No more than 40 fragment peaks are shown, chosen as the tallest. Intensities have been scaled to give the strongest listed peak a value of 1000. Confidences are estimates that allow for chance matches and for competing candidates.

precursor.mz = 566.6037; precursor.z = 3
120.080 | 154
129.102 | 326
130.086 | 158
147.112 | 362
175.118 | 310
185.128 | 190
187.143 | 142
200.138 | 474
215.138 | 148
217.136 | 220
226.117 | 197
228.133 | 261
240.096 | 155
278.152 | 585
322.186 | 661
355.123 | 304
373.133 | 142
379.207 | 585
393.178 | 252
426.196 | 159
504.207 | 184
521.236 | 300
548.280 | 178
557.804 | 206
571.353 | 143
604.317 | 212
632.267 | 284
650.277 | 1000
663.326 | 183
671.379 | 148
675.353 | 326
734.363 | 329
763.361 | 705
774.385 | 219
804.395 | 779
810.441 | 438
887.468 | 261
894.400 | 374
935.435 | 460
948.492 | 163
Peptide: LQHPQAEMIEQDMK (firm, 99%)
Matched intensity: 61%
Bond coverage: 10 of 13
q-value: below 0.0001
Protein: Periplakin (PPL, A0A671V0I1)
Taxon: Sparus aurata
Residues whose order the peaks leave open: L1-H3, P4-Q5
Annotated peaks: 129.102 is y1-18, 130.086 is y1-17, 147.112 is y1, 226.117 is internal PQ, 278.152 is y2, 355.123 is internal EQD-18, 373.133 is internal EQD, 379.207 is b3, 393.178 is y3, 426.196 is internal PQAE, 504.207 is y4-17, 521.236 is y4, 604.317 is b5, 632.267 is y5-18, 650.277 is y5, 675.353 is b6, 763.361 is y6, 804.395 is b7, 894.400 is y7, 935.435 is b8

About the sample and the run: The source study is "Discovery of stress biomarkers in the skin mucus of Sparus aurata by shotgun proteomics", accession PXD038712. Derived from Sparus aurata. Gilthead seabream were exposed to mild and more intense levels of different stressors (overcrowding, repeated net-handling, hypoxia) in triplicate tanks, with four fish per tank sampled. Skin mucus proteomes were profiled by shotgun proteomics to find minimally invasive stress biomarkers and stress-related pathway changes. The sample: material: skin mucus; treatment: hypoxia. Peptides were produced with trypsin as the protease. MS/MS acquired on Q Exactive.